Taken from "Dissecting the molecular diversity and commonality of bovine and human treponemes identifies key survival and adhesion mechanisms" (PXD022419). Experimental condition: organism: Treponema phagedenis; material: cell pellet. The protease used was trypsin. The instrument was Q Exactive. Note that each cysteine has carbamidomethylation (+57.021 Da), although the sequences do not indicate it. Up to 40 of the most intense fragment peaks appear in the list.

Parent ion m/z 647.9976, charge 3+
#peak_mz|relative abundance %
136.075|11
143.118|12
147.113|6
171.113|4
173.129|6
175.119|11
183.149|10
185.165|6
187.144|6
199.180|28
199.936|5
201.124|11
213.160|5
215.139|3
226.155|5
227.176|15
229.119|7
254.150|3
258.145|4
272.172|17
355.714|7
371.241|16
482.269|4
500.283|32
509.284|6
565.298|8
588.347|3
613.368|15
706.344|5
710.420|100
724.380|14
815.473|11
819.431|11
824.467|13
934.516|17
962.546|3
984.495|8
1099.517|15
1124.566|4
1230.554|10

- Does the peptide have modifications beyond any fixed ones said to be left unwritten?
  The answer is no.

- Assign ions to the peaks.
  175.119 is y1; 272.172 is y2; 371.241 is y3; 500.283 is y4; 613.368 is y5; 710.420 is y6; 355.714 is y6^2+; 824.467 is y7; 984.495 is y8; 1099.517 is y9; 1230.554 is y10; 227.176 is b2; 482.269 is y4-18; 199.180 is a2; 143.118 is GL-28 internal; 171.113 is GL internal; 185.165 is IV-28 internal; 201.124 is VE-28 internal; 213.160 is IV internal; 229.119 is VE internal; 258.145 is SGL internal

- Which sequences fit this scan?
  {"LIVESGLMDCNPIEVPR": 0.99}

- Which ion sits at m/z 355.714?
  The signal at m/z 355.714 corresponds to y6^2+, namely the last 6 residues (PIEVPR), charge 2+.